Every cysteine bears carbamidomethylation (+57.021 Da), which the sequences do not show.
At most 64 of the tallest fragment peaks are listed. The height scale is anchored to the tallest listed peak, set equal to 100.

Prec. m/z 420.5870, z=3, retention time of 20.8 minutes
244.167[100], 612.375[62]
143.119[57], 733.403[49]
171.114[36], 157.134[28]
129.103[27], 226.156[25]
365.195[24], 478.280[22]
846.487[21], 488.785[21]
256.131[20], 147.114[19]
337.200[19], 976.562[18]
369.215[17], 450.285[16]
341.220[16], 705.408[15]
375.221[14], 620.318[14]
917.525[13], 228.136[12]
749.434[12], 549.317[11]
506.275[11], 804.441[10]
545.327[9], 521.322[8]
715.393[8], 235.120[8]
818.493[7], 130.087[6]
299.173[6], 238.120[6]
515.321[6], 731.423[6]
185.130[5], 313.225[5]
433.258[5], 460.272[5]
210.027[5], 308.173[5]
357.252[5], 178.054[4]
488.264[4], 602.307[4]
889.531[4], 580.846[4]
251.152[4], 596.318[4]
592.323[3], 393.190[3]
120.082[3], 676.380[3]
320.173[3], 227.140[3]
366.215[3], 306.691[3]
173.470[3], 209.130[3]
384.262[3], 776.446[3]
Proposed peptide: VAIGGLHPSALPK (99%)
Modified residues: none | Precursor error: -0.5 ppm | Matched intensity: 68% | Bonds covered: 10 of 12 | Neutral mass: 1258.739 Da | Stretches of unproven order: G5-L6, S9-A10
Annotation: y1-H2O = 129.10 | y1-NH3 = 130.09 | a2 = 143.12 | y1 = 147.11 | internal-AI-CO = 157.13 | b2 = 171.11 | internal-AI = 185.13 | y2-H2O = 226.16 | y2-NH3 = 227.14 | internal-IGG = 228.14 | internal-HP = 235.12 | internal-PSA-H2O = 238.12 | y2 = 244.17 | internal-LH = 251.15 | internal-PSA = 256.13 | internal-AIGG = 299.17 | y6 2+ = 306.69 | internal-GLH = 308.17 | a4 = 313.23 | b4 = 341.22 | y3 = 357.25 | internal-GGLH = 365.20 | y7-H2O 2+ = 366.22 | internal-PSAL = 369.22 | y7 2+ = 375.22 | internal-HPSA = 393.19 | y9 2+ = 460.27 | y10 2+ = 488.79 | y5 = 515.32 | y11 2+ = 545.33 | y12 2+ = 580.85 | y6 = 612.38 | y7-H2O = 731.42 | y7 = 749.43 | y10 = 976.56

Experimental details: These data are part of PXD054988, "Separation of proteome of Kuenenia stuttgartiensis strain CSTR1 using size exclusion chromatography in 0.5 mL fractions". The specimen is from Candidatus Kuenenia stuttgartensis. Sample conditions: run type: fraction series; strain: CSTR1; material: cell extract; extract: size exclusion fraction F18 (0.5 mL); fraction: F18. Proteins were subjected to digestion with trypsin. Fragmentation was carried out by HCD, with Orbitrap Fusion as the instrument.